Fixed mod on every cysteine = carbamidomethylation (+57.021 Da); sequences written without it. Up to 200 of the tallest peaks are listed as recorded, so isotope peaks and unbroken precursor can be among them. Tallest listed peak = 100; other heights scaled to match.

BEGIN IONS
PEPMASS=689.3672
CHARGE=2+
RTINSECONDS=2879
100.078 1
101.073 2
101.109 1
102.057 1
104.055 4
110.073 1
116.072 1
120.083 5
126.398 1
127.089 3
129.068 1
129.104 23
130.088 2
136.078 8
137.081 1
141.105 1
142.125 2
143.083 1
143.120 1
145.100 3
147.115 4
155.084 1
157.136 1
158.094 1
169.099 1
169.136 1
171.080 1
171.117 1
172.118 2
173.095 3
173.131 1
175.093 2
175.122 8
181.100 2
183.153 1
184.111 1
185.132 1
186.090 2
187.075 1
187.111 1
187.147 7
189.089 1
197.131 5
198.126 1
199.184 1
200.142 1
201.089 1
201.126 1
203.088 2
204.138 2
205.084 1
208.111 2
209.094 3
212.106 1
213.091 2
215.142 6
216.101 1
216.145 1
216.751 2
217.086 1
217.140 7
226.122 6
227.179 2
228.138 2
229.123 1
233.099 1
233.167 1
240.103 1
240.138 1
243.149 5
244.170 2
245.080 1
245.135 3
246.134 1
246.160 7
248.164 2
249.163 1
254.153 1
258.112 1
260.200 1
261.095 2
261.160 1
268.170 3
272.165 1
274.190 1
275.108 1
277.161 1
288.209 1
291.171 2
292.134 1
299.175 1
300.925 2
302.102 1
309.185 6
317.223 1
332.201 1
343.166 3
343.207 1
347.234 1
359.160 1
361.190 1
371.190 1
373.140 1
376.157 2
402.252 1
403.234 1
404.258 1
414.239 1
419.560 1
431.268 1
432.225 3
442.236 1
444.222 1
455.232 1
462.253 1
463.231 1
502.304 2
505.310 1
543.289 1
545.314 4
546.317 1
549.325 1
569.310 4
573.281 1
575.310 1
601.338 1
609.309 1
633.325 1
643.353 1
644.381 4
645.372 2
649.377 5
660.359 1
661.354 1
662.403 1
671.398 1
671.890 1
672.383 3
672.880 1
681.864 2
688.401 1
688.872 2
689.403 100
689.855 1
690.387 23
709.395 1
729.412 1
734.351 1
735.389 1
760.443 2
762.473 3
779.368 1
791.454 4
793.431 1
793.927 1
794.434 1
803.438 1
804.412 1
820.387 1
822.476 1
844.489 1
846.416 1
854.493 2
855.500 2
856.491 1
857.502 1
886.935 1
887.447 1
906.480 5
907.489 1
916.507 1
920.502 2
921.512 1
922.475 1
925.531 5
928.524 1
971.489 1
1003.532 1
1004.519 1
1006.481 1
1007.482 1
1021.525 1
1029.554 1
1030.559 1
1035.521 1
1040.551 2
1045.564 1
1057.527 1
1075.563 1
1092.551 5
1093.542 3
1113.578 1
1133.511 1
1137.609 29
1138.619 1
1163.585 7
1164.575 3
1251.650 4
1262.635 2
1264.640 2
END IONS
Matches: {"ITAGEDFVIADAR": "firm, 99%"}
Formula: C60H96N16O21 | Intensity explained: 17% | Bonds covered: 12 of 12 | Protein: K-turn RNA binding protein (rulQ, A0A1D2KQW7) | Measured neutral mass: 1376.720 Da | Residues the ladder does not order: none
Matched peaks: 175.122 y1, 1163.585 y11, 187.147 a2, 246.160 y2, 215.142 b2, 120.083 imm. F, 197.131 b2-H2O, 1092.551 y10, 906.480 y8, 791.454 y7, 545.314 y5, 644.381 y6, 268.170 b3-H2O, 432.225 y4, 1264.640 y12, 431.268 internal FVIA, 102.057 imm. E, 1035.521 y9, 258.112 internal AGE, 546.317 y5 isotope, 907.489 y8 isotope, 302.102 internal GED, 361.190 y3, 359.160 internal TAGE, 216.145 b2 isotope, 343.207 b4, 373.140 internal AGED, 734.351 b7, 158.094 y1-NH3, 240.103 internal AGE-H2O

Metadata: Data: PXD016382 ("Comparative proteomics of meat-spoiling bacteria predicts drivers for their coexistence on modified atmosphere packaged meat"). The sample: material: bacterial cells; medium: meat simulation medium; time: exponential growth phase. The protein sample was treated with trypsin for digestion. For these measurements the instrument was Q Exactive HF-X and fragmentation was done by HCD.